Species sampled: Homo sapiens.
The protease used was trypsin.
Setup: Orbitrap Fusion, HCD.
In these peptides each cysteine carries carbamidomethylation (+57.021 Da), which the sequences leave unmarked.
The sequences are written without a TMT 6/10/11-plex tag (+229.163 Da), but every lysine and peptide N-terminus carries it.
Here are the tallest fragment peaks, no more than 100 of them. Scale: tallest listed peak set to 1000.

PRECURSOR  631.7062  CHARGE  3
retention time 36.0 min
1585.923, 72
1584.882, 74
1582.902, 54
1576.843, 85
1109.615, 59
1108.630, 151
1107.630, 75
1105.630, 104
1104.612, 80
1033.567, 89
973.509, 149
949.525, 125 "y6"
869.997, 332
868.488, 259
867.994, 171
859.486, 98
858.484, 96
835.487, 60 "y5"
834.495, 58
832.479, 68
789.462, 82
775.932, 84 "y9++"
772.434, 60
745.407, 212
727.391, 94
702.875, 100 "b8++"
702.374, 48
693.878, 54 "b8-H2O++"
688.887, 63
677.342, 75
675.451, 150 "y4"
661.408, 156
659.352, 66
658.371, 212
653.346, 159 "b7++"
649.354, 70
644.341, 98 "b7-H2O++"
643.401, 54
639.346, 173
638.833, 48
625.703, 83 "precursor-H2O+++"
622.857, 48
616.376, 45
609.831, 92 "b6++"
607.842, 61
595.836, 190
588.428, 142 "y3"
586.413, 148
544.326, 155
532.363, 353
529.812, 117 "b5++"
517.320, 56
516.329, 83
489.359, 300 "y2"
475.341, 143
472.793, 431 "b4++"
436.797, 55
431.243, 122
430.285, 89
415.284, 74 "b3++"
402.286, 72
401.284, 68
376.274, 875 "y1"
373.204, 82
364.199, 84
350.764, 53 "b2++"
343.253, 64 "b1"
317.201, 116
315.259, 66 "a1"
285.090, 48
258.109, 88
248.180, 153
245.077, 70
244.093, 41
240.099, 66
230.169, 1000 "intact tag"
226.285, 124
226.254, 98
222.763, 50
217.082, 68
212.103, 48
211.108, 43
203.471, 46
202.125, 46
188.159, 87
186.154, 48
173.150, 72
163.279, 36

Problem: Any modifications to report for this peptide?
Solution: No.

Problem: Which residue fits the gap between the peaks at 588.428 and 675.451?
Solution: The residue mass of serine (S) is 87.032, which matches the gap of 87.023.

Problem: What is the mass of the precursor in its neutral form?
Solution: 1892.097 Da [(m/z − 1.00728) × 3].

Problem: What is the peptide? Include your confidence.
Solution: LKEDNCSVLK (prob. 0.99)

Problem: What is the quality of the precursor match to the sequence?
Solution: The theoretical m/z is 631.7076, which gives an error of -2.2 ppm.

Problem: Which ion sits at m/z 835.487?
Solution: mz=835.487; ion=y5; description=the last 5 residues (CSVLK), charge 1+

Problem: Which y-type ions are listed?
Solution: y1, y2, y3, y4, y5, y6 and y9.